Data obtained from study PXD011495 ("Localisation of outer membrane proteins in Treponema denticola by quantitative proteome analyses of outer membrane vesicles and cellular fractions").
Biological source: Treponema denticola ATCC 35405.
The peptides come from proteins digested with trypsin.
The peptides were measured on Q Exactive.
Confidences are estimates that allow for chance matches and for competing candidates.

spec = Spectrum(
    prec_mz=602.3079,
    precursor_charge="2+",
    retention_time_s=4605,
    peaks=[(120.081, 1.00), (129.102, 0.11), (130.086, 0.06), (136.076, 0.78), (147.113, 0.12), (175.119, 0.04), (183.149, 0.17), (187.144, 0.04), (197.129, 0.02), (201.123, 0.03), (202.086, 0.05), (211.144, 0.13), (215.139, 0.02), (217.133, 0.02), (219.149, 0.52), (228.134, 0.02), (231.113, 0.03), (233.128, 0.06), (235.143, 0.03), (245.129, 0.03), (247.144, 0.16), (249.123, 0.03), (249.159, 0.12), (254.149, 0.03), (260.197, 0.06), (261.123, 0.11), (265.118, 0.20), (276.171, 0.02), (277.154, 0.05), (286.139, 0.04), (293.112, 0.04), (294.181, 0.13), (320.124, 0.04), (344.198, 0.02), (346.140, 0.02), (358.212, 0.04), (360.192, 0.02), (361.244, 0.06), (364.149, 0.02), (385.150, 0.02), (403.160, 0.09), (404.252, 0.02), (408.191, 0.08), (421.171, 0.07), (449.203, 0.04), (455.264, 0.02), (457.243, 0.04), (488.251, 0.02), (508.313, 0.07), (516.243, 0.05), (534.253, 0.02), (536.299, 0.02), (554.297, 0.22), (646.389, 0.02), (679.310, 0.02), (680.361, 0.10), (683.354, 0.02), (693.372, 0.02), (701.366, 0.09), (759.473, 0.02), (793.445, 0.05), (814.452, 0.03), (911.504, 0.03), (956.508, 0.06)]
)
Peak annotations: 147.11 (y1+), 294.18 (y2+), 457.24 (y3+), 554.30 (y4+), 701.37 (y5+), 814.45 (y6+), 911.50 (y7+), 293.11 (b2+), 129.10 (y1-H2O+), 130.09 (y1-NH3+), 276.17 (y2-H2O+), 277.15 (y2-NH3+), 265.12 (a2+), 183.15 (internal-PL-CO), 211.14 (internal-PL), 217.13 (internal-FP-CO), 233.13 (internal-PY-CO), 245.13 (internal-FP), 261.12 (internal-PY), 358.21 (internal-PLF), 408.19 (internal-FPY), 455.26 (internal-PLFP), 120.08 (Imm-F), 136.08 (Imm-Y)
Peptide call: YEPLFPYFK, probability 99%
PTMs: none
Molecular formula: C63H82N10O14
Calculated mass: 1202.6012 Da
Error: +0.0 ppm
Matched intensity: 62%
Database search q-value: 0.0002
Protein's organism: Treponema denticola
Measured neutral mass: 1202.601 Da
Order not shown by the fragments: Y1-E2
Another precursor seems to contribute: FVYLGDFTIK, 2+, precursor 601.83. Ions: 247.14 (b2+), 260.20 (y2+), 361.24 (y3+), 508.31 (y4+), 680.36 (y6+), 793.45 (y7+), 956.51 (y8+)